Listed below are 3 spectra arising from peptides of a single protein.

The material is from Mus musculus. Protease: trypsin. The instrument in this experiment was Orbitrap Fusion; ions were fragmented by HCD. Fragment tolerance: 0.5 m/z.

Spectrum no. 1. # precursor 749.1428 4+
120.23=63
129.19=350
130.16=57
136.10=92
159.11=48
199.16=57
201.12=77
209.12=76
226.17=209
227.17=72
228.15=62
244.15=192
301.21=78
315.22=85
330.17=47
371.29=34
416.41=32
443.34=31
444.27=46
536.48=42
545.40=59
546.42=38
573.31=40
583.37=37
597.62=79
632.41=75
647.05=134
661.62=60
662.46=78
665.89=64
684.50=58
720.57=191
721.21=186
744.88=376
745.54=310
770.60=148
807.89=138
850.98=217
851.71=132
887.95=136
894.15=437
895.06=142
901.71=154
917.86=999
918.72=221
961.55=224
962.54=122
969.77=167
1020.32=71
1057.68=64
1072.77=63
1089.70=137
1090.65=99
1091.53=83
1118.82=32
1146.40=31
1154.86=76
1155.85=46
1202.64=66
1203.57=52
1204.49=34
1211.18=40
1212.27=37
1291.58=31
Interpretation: DKAEEIEQLHEVIEKLQSELSLMGPK
Assignment confidence: very strong, 99%
Alternative assignments: none in contention
Peak annotations:
- 129.19: y1-H2O
- 226.17: b2-H2O or y2-H2O
- 244.15: b2 or y2
- 301.21: y3
- 315.22: b3
- 444.27: b4
- 545.40: y5
- 573.31: b5
- 632.41: y6
- 647.05: y17+++
- 665.89: y12++
- 744.88: prec-H2O++++
- 745.54: y7
- 807.89: y21+++
- 850.98: y22+++
- 894.15: y23+++
- 917.86: y24+++ or b24+++
- 961.55: y9
- 962.54: y9 M+1
- 969.77: y17++
- 1089.70: y10
- 1090.65: y10 M+1
- 1154.86: y20++
- 1202.64: y11
- 1203.57: y11 M+1
- 1211.18: y21++

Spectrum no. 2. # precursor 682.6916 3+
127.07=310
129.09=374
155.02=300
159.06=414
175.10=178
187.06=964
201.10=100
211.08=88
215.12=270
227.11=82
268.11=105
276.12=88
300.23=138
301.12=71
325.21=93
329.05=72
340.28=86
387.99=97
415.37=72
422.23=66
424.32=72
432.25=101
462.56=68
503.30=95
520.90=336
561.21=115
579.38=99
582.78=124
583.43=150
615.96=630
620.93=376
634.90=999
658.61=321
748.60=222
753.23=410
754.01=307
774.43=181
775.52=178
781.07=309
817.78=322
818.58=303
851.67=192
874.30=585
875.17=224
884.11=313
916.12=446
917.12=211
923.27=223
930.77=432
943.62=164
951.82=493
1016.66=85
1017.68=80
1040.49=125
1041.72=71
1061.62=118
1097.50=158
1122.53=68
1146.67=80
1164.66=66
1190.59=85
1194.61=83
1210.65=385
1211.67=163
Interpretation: SVLWNQKETLTNEAKER
Assignment confidence: very strong, 99%
Alternative assignments: none in contention
Peak annotations:
- 159.06: imm(W)
- 175.10: y1
- 187.06: b2
- 300.23: b3
- 424.32: y7++
- 432.25: y3
- 503.30: y4
- 520.90: y13+++
- 583.43: b5-NH3 or y14+++
- 620.93: y15+++
- 781.07: y13++
- 874.30: y14++
- 930.77: y15++
- 1061.62: y9
- 1190.59: y10

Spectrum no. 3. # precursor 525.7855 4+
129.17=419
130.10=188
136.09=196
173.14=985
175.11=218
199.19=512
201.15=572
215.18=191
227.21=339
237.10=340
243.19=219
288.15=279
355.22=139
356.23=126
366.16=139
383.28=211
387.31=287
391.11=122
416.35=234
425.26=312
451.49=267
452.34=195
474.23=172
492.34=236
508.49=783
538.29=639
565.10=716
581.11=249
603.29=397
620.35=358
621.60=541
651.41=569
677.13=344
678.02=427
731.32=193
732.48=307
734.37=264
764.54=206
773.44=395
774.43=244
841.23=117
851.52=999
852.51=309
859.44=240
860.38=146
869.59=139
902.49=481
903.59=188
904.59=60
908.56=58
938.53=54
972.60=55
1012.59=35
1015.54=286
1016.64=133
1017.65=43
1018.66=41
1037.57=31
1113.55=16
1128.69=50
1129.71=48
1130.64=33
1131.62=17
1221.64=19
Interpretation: KEESEQQLILELEDLRK
Assignment confidence: very strong, 99%
Alternative assignments: none in contention
Peak annotations:
- 129.17: y1-H2O
- 366.16: b6++
- 387.31: y6++ or b3
- 416.35: y3
- 474.23: b4
- 508.49: y8++
- 565.10: y9++
- 603.29: b5
- 621.60: y10++
- 731.32: b6
- 773.44: y6
- 774.43: y6 M+1
- 859.44: b7
- 860.38: b7 M+1
- 902.49: y7
- 903.59: y7 M+1
- 972.60: b8
- 1015.54: y8
- 1016.64: y8 M+1
- 1128.69: y9

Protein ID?
Pericentrin (Pcnt, P48725).